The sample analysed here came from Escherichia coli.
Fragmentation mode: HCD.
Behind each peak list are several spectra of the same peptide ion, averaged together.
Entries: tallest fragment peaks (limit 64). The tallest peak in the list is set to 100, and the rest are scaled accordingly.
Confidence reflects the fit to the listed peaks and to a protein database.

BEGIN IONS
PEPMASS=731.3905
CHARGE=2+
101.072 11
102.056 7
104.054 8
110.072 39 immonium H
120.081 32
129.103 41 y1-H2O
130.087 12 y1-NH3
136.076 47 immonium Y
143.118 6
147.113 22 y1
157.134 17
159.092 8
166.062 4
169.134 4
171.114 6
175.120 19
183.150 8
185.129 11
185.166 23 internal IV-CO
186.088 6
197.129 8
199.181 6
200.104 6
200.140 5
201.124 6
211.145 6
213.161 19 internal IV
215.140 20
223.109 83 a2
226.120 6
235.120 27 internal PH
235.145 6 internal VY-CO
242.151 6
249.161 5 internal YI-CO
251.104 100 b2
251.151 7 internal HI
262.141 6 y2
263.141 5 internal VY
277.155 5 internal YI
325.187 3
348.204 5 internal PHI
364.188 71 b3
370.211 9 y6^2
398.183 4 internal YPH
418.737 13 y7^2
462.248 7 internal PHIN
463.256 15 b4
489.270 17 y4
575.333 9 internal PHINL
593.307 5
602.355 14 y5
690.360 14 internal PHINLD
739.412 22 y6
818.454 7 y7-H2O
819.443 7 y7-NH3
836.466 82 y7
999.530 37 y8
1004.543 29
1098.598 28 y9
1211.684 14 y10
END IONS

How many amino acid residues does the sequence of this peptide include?
It contains 12 residues.

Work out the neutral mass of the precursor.
The expression (m/z − 1.00728) × 2 evaluates to 1460.766 Da.

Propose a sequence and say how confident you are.
SYIVYPHINLDK
How sure: high, 99%

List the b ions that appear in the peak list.
b2, b3 and b4.

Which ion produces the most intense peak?
The annotation at m/z 251.104 is b2, which stands for the first 2 residues (SY), charge 1+.